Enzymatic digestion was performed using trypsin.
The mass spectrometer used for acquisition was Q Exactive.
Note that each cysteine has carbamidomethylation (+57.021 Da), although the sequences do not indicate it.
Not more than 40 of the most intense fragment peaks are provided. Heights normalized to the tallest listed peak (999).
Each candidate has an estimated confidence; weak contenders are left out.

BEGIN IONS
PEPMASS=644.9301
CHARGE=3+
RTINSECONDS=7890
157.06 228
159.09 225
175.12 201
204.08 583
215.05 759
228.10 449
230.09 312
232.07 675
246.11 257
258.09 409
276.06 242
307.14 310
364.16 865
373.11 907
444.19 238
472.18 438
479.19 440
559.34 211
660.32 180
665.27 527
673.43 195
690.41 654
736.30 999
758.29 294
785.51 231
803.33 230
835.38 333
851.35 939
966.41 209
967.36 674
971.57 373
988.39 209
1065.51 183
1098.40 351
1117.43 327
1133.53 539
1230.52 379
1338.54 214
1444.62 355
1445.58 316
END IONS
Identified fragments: 159.09 is immonium W, 204.08 is a2, 230.09 is internal-CP-CO, 232.07 is b2, 258.09 is internal-CP, 276.06 is internal-CD, 307.14 is y2, 364.16 is y3, 373.11 is internal-PCD, 472.18 is internal-PCDV, 479.19 is y4, 665.27 is y5, 736.30 is y6, 835.38 is y7, 851.35 is y14++, 966.41 is y8, 967.36 is b8, 1098.40 is b9, 1117.43 is y9, 1230.52 is y10, 1444.62 is y12
Matches: {"ACPCDVLEMVAWDGCK with a sodium ion in place of a proton (+21.982 Da); the site is not settled": "strong"}
Measured neutral mass: 1931.768 Da